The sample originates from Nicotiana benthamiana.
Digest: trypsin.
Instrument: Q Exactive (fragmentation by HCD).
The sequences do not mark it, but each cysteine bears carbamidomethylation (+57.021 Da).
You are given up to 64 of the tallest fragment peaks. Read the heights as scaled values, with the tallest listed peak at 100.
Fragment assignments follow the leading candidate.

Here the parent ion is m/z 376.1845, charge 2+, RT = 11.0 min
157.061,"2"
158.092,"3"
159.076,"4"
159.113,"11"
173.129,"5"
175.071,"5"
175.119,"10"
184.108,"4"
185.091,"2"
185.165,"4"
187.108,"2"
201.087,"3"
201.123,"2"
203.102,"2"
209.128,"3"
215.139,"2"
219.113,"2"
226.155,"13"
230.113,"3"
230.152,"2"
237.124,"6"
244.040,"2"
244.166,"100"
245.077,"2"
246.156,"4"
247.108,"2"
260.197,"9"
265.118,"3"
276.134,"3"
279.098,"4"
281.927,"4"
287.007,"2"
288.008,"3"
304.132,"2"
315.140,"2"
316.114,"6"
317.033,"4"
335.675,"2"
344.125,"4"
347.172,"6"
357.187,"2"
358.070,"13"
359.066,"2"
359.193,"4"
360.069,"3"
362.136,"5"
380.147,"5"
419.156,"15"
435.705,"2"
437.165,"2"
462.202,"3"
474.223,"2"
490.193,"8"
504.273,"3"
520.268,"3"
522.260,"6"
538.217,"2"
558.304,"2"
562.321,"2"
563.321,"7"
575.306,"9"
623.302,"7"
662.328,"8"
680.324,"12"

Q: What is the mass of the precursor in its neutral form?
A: 750.354 Da, where the mass equals 2 times (m/z − 1.00728).

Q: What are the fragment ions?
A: 226.155 (y(2)-H2O) | 230.113 (b(3)) | 244.166 (y(2)) | 359.193 (y(3)) | 362.136 (int(TYD-H2O)) | 380.147 (int(TYD)) | 437.165 (int(GTYD)) | 490.193 (b(5)-H2O) | 522.260 (y(4)) | 623.302 (y(5)) | 680.324 (y(6))

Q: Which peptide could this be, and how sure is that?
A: AGTYDPK (prob. 98%)

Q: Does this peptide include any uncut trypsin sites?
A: None.